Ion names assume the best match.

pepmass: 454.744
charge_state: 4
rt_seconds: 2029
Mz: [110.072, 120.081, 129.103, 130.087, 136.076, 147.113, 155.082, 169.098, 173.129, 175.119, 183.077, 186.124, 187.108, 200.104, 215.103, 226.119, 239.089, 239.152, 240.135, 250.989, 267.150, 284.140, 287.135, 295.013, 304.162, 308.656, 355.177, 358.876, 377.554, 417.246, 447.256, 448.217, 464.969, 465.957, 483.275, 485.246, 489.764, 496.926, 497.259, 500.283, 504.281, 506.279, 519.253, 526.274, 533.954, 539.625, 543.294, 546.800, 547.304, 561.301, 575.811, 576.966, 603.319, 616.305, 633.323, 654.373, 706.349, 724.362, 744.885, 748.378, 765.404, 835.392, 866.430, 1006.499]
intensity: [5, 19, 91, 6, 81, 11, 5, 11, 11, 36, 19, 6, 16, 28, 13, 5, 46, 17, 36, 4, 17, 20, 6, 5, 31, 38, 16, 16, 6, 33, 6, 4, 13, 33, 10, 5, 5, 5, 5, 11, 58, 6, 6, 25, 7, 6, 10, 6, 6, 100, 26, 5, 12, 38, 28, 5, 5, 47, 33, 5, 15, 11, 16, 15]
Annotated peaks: 175.119 [y1]; 304.162 [y2]; 417.246 [y3]; 504.281 [y4]; 561.301 [y5]; 724.362 [y6]; 1006.499 [y9]; 287.135 [y2-NH3]; 543.294 [y5-H2O]; 706.349 [y6-H2O]; 835.392 [y7-NH3]; 136.076 [immonium Y]
Ranking:
1. (+42.01)-RQLIEKGPQYGSLER	fairly high, 90%
PTMs: acetylation on the N-terminus; Calculated monoisotopic mass: 1814.9639 Da; Bonds covered: 7 of 14; Source protein: Protein kinase C and casein kinase substrate in neurons protein 1 (PACSIN1, Q9BY11); Taxon: Homo sapiens; Stretches of unproven order: R1-K6, G7-Q9

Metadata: Organism of origin: Homo sapiens. These are HCD spectra.